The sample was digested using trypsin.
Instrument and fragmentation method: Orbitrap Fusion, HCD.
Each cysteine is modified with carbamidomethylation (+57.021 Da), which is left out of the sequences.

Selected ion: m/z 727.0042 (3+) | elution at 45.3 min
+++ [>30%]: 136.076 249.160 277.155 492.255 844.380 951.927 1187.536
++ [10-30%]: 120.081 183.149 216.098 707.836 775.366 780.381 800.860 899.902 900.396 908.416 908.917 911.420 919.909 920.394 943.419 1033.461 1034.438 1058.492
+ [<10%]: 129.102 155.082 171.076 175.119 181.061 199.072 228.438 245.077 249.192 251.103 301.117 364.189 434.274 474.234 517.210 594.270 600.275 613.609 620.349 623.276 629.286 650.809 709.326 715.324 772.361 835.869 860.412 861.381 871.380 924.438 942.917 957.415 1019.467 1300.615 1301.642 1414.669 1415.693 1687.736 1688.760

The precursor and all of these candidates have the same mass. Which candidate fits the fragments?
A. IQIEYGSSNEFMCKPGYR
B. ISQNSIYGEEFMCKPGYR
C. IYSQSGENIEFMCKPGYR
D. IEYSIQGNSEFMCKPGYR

C, namely IYSQSGENIEFMCKPGYR.

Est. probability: 99%
Interpreted peaks: y1 +R (175.119); y4 +PGY (492.255); y5 +K (620.349); y6 +C (780.381); y7 +M (911.420); y8 +F (1058.492); y9 +E (1187.536); y9^2 (594.270); y10 +I (1300.615); y10^2 (650.809); y11 +N (1414.669); y11^2 (707.836); y12^2 +E (772.361); y13^2 +G (800.860); y15^2 +QS (908.416); y16^2 +S (951.927); y17^2 +Y (1033.461); b2 +IY (277.155); b3 +S (364.189); b14 (1687.736); b14^2 (844.380); y15-NH3^2 (899.902); y16-H2O^2 (942.917); y16-NH3^2 (943.419); b4-H2O (474.234); b8-H2O (861.381); b14-NH3^2 (835.869); a2 (249.160); internal PG (155.082); internal SQ (216.098); internal YS (251.103); internal GEN (301.117); imm F (120.081); imm Y (136.076); y15^2 isotope (908.917)